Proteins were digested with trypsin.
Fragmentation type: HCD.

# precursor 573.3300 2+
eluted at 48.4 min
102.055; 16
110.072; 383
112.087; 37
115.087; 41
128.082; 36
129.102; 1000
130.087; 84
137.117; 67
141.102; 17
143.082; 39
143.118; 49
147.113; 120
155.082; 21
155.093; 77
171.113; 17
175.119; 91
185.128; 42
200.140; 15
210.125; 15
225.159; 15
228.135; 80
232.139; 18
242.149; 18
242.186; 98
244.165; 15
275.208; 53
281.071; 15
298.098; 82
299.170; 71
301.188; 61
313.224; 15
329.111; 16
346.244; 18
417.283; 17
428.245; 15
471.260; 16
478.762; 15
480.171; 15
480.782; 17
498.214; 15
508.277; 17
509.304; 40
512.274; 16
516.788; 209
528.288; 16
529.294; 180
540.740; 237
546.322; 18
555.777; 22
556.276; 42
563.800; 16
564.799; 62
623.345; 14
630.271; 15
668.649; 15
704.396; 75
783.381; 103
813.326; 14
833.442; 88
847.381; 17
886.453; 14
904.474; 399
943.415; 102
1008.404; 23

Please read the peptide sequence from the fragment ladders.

Taking the precursor at m/z 573.3300 with its charge of 2+, we get a neutral mass of 1144.645 Da.

In the y series, reading runs from the C-terminus and begins at water plus a proton (19.018):
y1 147.113: +128.095 = K
y2 275.208: +128.095 = K
y3 346.244: +71.036 = A
y4 417.283: +71.039 = A
y5 546.322: +129.039 = E
y7 704.396: +158.074 = maybe A + S, or G + T; order not shown
y8 833.442: +129.046 = E
y9 904.474: +71.032 = A
Beyond the last y ion, up to the whole peptide (MH+): 241.18 = maybe K + L/I; order not shown

b series, N-terminal end first, starting from the mass of a proton (1.007):
b2 242.186: +241.179 = maybe K + L/I; order not shown
b3 313.224: +71.038 = A
b5 529.294: +216.070 = maybe D + T, or E + S; order not shown

Joining the ladders at b 529.294 and y 704.396: 87.03 = S
Joining the ladders at b 529.294 and y 546.322: 71.04 = A

Putting the steps together: {241.179}AESAEAAKK. This is not a full sequence.

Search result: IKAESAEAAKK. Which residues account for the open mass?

The gap of 241.179 is IK, calculated 241.179.
The whole peptide comes to 1144.645 Da, against 1144.645 measured.

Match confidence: almost certain, 99%
Annotated peaks: 102.06 immonium E; 129.10 y1-H2O; 130.09 y1-NH3; 147.11 y1; 225.16 b2-NH3; 242.19 b2; 275.21 y2; 313.22 b3; 346.24 y3; 417.28 y4; 508.28 y10-NH3++; 512.27 b5-NH3; 516.79 y10++; 529.29 b5; 546.32 y5; 704.40 y7; 783.38 b8-NH3; 833.44 y8; 904.47 y9